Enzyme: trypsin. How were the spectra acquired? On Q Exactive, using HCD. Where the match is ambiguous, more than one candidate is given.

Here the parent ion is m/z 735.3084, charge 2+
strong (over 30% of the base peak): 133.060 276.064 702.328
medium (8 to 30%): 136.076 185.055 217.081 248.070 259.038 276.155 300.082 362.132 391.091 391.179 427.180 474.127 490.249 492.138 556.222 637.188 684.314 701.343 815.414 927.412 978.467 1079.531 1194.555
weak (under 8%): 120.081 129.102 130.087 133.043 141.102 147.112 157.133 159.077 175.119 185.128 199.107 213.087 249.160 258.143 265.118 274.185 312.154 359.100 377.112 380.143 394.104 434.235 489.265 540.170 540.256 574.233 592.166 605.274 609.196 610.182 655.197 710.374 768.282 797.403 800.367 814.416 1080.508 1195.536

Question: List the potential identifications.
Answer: DC[+57.0215]DTYIPDVN[+0.9840]EK
Chance of being right: 0.99

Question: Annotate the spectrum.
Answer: [(129.102, "y1-H2O"), (130.087, "y1-NH3"), (133.043, "immonium C(cam)"), (136.076, "immonium Y"), (147.112, "y1"), (213.087, "int. PD"), (217.081, "int. DT"), (248.070, "a2"), (258.143, "y2-H2O"), (265.118, "int. TY"), (276.064, "b2"), (276.155, "y2"), (312.154, "int. PDV"), (359.100, "int. C[+57.0215]DT-H2O"), (362.132, "int. DTY-H2O"), (377.112, "int. C[+57.0215]DT"), (380.143, "int. DTY"), (391.091, "b3"), (391.179, "y3"), (427.180, "int. PDVN[+0.9840]"), (474.127, "b4-H2O"), (490.249, "y4"), (492.138, "b4"), (540.170, "int. C[+57.0215]DTY"), (540.256, "y9 2+"), (556.222, "int. PDVN[+0.9840]E"), (605.274, "y5"), (637.188, "b5-H2O"), (655.197, "b5"), (684.314, "y6-H2O"), (702.328, "y6"), (768.282, "b6"), (797.403, "y7-H2O"), (815.414, "y7"), (978.467, "y8"), (1079.531, "y9"), (1194.555, "y10")]

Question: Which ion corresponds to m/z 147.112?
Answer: That peak, m/z 147.112, is y1: the last residue (K), charge 1+.